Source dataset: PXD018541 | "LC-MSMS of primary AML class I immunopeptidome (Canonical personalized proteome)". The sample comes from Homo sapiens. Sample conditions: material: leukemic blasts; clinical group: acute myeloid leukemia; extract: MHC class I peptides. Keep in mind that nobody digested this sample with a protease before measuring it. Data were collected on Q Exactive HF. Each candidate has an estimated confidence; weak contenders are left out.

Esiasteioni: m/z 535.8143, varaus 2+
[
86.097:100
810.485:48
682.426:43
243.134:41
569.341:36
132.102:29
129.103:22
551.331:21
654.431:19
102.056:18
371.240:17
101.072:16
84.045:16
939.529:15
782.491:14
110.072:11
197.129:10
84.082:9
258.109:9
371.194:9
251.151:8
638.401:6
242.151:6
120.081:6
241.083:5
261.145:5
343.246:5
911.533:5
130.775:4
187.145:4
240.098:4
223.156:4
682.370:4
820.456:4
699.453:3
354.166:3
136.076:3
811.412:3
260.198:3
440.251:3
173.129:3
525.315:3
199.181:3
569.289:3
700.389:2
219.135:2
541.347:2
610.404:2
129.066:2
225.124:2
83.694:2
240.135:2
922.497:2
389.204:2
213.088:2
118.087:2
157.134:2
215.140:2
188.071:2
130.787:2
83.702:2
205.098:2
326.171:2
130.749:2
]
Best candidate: RTLPTLQEL
How sure: 99%
Mods: none
Chemical formula: C47H83N13O15
Calculated monoisotopic mass: 1069.6132 Da
Mass error: +0.8 ppm
Explained intensity: 78%
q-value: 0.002
Source protein: Ribonuclease inhibitor (RNH1, P13489)
Organism: Homo sapiens
Precursor neutral mass: 1069.614 Da
Order not shown by the fragments: R1-L3, P4-T5
Matched peaks: 84.05 is E-H2O immonium; 86.10 is L/I immonium; 101.07 is Q immonium; 102.06 is E immonium; 132.10 is y1; 187.15 is internal-TL-CO; 197.13 is internal-TL-H2O; 215.14 is internal-TL; 240.10 is internal-QE-H2O; 242.15 is internal-LQ; 243.13 is y2-H2O; 258.11 is internal-QE; 261.15 is y2; 343.25 is a3; 371.19 is y3-H2O; 371.24 is b3; 389.20 is y3; 440.25 is internal-PTLQ; 541.35 is a5; 551.33 is b5-H2O; 569.34 is b5; 654.43 is a6; 682.43 is b6; 700.39 is y6; 782.49 is a7; 810.49 is b7; 911.53 is a8; 922.50 is b8-NH3; 939.53 is b8